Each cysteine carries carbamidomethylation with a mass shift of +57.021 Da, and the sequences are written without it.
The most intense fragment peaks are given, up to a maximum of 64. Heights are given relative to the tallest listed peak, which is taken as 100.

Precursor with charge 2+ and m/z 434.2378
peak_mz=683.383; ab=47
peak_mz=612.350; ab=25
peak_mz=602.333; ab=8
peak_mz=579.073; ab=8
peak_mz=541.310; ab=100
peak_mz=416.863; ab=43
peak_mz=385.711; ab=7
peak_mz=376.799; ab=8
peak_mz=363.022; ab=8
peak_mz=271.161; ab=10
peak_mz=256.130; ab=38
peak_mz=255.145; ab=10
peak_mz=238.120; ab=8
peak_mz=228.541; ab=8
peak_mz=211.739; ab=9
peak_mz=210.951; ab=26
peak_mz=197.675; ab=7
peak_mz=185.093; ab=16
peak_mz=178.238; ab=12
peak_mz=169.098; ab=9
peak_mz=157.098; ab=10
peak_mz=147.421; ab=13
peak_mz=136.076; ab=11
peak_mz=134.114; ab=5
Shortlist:
1. SPAAPATPR (confidence 90%)
Mods: none; Chemical formula: C37H62N12O12; Calculated monoisotopic mass: 866.4610 Da; Error: +0.0 ppm; Bond coverage: 3 of 8; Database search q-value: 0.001; Taxon: Trichoplusia ni; Observed mass: 866.461 Da; Stretches of unproven order: S1-P2, P5-R9
What each peak is: 157.098 [a2], 169.098 [internal PA], 185.093 [b2], 238.120 [b3-H2O], 255.145 [y2-NH3], 256.130 [b3], 271.161 [y5^2], 541.310 [y5], 612.350 [y6], 683.383 [y7]

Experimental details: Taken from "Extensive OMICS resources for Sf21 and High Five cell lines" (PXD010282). Organisms in this study: Spodoptera frugiperda and Trichoplusia ni. Digested with trypsin. Note that fragments of known charge are reported as if singly charged.